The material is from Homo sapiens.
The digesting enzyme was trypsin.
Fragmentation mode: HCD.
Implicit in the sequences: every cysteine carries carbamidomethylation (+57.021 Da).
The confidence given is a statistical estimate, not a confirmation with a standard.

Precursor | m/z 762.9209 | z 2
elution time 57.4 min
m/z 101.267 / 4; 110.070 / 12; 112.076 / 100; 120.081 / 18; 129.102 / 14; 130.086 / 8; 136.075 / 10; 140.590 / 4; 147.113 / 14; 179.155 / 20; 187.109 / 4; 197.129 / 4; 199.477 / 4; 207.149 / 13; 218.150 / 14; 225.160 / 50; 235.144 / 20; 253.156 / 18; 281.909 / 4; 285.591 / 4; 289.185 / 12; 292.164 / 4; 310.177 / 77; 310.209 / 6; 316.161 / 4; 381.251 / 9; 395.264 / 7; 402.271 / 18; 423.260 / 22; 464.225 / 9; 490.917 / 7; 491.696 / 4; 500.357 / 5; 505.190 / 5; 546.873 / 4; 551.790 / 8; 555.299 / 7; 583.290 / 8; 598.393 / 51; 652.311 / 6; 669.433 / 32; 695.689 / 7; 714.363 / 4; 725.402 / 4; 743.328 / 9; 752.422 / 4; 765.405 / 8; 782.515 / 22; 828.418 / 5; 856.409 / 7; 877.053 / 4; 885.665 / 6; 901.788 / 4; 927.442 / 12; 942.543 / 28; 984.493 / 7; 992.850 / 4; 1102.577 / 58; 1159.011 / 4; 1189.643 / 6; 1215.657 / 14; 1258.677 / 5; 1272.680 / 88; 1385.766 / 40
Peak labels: a(1) (112.076), y(1)-H2O (129.102), y(1)-NH3 (130.086), y(1) (147.113), internal PV (197.129), y(2) (218.150), a(2) (225.160), b(2)-H2O (235.144), b(2) (253.156), y(3) (289.185), b(3)-H2O (292.164), b(3) (310.177), internal IAPV (381.251), a(4) (395.264), y(4) (402.271), b(4) (423.260), internal CCIA (505.190), y(10)++ (551.790), a(5) (555.299), b(5) (583.290), y(6) (598.393), y(7) (669.433), b(6) (743.328), y(8) (782.515), b(7) (856.409), b(8) (927.442), y(9) (942.543), y(10) (1102.577), y(11) (1215.657), y(12) (1272.680), y(13) (1385.766)
First choice: (ac)-PIGLCCIAPVLAAK 99%
Modified residues: acetylation on the N-terminus | Theoretical neutral mass: 1523.8204 Da | Precursor mass error: +4.5 ppm | Backbone bonds with an ion: 12 of 13 | From protein: Glutamine amidotransferase-like class 1 domain-containing protein 3, mitochondrial (GATD3, P0DPI2) | Species: Homo sapiens | Precursor neutral mass: 1523.827 Da